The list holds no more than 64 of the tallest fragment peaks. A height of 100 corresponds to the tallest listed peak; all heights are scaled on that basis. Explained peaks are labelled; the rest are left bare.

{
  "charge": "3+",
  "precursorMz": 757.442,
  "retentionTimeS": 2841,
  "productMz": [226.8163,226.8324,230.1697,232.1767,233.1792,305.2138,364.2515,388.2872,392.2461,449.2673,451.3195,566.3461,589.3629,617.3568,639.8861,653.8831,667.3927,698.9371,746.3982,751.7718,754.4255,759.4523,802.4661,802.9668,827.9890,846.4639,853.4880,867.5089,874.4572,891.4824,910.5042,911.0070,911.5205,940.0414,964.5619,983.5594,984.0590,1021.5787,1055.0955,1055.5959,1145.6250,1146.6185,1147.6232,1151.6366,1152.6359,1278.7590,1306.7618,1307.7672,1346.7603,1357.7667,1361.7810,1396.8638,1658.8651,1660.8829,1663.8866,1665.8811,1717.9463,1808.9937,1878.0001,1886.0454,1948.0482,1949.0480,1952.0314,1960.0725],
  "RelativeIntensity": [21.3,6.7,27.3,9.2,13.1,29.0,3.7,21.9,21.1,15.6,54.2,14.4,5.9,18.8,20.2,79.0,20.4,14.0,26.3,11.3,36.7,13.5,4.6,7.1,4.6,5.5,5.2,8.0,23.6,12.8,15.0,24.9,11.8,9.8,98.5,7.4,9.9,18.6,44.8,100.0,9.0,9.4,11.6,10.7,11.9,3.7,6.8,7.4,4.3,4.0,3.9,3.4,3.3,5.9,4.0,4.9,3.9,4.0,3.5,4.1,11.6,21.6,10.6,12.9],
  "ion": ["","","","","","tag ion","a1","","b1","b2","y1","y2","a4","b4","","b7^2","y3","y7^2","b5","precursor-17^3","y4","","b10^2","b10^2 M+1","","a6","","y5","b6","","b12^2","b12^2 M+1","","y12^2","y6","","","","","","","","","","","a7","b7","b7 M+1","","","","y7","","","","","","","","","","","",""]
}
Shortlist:
  (+304.21)-SGPAEQK(+304.21)PLSTDK(+304.21) - 99%
Mods: a TMTpro tag on the N-terminus, a TMTpro tag on K7 and a TMTpro tag on K13 | Theoretical neutral mass: 2269.3099 Da | Intensity explained: 53% | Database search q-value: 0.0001 | Protein: Uncharacterized protein (Bd2871, Q6MJB0) | Position in protein: 93-105 | Species: Bdellovibrio bacteriovorus | Order taken from the database: P3-A4

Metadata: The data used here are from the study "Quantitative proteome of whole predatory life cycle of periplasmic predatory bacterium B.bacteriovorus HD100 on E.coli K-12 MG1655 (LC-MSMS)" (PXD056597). Sample: Bdellovibrio bacteriovorus HD100. Conditions of this sample: strain: HD100 and K-12 MG1655; material: cell pellet; genotype: wild type; medium: Ca/HEPES buffer. The protein sample was treated with trypsin for digestion. The spectra were recorded on Orbitrap Fusion Lumos.